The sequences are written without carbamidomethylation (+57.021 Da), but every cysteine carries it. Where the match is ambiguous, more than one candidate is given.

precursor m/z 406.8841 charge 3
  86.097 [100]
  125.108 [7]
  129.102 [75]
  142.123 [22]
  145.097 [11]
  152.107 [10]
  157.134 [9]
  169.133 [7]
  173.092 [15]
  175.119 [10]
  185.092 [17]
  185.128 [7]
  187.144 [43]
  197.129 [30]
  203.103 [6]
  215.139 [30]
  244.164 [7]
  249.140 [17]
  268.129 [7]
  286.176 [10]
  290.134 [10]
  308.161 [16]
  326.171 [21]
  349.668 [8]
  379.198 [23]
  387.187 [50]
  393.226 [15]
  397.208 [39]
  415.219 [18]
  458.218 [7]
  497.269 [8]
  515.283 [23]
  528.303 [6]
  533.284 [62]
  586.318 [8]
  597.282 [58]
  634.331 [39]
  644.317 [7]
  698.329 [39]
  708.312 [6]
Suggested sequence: TIEQIHKEAK plus a sodium ion in place of a proton (+21.982 Da), site not determined
Certainty: less likely
Identified fragments:
  86.097 [100] Imm-L/I
  125.108 [7] none
  129.102 [75] y1-H2O+
  142.123 [22] none
  145.097 [11] none
  152.107 [10] none
  157.134 [9] none
  169.133 [7] none
  173.092 [15] none
  175.119 [10] none
  185.092 [17] y3++
  185.128 [7] none
  187.144 [43] a2+
  197.129 [30] b2-H2O+
  203.103 [6] none
  215.139 [30] b2+
  244.164 [7] none
  249.140 [17] y4++
  268.129 [7] none
  286.176 [10] none
  290.134 [10] none
  308.161 [16] none
  326.171 [21] b3-H2O+
  349.668 [8] none
  379.198 [23] none
  387.187 [50] none
  393.226 [15] none
  397.208 [39] none
  415.219 [18] none
  458.218 [7] none
  497.269 [8] y4+
  515.283 [23] none
  528.303 [6] none
  533.284 [62] none
  586.318 [8] none
  597.282 [58] none
  634.331 [39] y5+
  644.317 [7] none
  698.329 [39] none
  708.312 [6] none

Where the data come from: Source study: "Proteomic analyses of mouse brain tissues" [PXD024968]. Taxon: Mus musculus. The digesting enzyme was trypsin. Measured on Q Exactive HF (HCD).